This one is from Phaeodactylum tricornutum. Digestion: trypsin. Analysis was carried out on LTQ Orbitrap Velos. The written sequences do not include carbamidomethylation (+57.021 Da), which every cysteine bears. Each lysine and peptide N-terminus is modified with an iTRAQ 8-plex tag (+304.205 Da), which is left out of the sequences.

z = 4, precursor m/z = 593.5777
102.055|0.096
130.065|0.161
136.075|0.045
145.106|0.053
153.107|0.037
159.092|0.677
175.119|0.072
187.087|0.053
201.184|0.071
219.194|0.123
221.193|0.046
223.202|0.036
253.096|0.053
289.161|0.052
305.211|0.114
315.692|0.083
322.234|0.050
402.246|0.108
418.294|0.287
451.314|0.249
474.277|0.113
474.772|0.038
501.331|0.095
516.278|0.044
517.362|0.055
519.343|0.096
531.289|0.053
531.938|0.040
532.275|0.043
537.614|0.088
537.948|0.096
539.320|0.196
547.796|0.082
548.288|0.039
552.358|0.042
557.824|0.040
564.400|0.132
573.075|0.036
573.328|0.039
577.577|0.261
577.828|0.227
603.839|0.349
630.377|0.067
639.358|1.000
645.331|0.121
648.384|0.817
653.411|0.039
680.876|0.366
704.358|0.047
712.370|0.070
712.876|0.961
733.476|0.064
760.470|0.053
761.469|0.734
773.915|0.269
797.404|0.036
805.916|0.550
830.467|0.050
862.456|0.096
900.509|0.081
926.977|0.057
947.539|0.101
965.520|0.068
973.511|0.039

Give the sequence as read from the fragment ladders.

For the precursor at m/z 593.5777 in charge state 4+, the neutral mass is 2370.282 Da.

y ladder (C-terminus first), start = water + proton (19.018):
y1 175.119: +156.101 = R
y2 289.161: +114.042 = N
y3 402.246: +113.085 = L/I
y4 531.289: +129.043 = E
y5 645.331: +114.042 = N
The last y ion falls 1725.96 short of MH+, which corresponds to residues left unassigned

With a proton (1.007) as the starting point, the b ladder from the N-terminus reads:
b1 418.294: +417.287 = L/I with the terminal +304.21
b2 519.343: +101.049 = T
b3 648.384: +129.041 = E
b4 761.469: +113.085 = L/I
b5 947.539: +186.070 = W

The complement of y 645.331 lies 779.43 from b 947.539: residues left unassigned

That gives LTELW(779.43 Da)NELNR; these steps do not settle the rest. Leu and Ile weigh the same, so both are written L.

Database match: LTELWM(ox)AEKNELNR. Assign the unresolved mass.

779.43 = M(ox)AEK(itraq8) (calculated 779.415)
The whole peptide comes to 2370.283 Da, against 2370.282 measured.

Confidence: 99%
Annotated peaks: y8²⁺ (639.358), y9²⁺ (712.876), b3 (648.384), b4 (761.469), imm W (159.092), y10²⁺ (805.916), y9-CH4SO²⁺ (680.876), y7²⁺ (603.839), b1 (418.294), y10-CH4SO²⁺ (773.915), precursor-CH4SO⁴⁺ (577.577), precursor-CH4SO⁴⁺ iso1 (577.828), y6²⁺ (539.320), y5 (645.331), cleaved tag (305.211), y3 (402.246), b5 (947.539), imm E (102.055), b2 (519.343), y11²⁺ (862.456), y10³⁺ iso1 (537.948), b2-H2O (501.331), y10³⁺ (537.614), y1 (175.119), b3-H2O (630.377), a4 (733.476), y12²⁺ (926.977), y4 (531.289), y2 (289.161), y9-NH3²⁺ (704.358), y10-NH3²⁺ (797.404)